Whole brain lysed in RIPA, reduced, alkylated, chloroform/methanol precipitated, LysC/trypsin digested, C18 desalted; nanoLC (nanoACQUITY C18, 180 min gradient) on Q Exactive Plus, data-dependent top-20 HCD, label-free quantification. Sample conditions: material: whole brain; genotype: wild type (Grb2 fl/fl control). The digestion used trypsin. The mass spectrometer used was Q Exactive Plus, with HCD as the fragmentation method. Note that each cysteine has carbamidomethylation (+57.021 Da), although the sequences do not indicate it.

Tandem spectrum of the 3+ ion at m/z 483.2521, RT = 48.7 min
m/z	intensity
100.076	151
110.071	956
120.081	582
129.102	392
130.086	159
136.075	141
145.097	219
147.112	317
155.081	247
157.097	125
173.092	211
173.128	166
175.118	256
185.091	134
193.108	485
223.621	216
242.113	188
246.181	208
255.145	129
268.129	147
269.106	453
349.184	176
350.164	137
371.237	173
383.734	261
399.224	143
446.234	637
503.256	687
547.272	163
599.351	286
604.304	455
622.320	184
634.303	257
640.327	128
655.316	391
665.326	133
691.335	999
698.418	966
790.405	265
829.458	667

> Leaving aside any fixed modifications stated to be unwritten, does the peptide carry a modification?
Nope.

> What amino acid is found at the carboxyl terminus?
Arginine, written R.

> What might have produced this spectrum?
ATSPSTLVSTGPSSR (firm, 99%)

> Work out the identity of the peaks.
y7 (691.335), y5 (503.256), y4 (446.234), y6 (604.304), y8 (790.405), y1 (175.118), b2-18 (155.081), a2 (145.097), y4^2 (223.621), b2 (173.092), b3-18 (242.113), y3 (349.184), internal PSTL (399.224), b7-18 (640.327)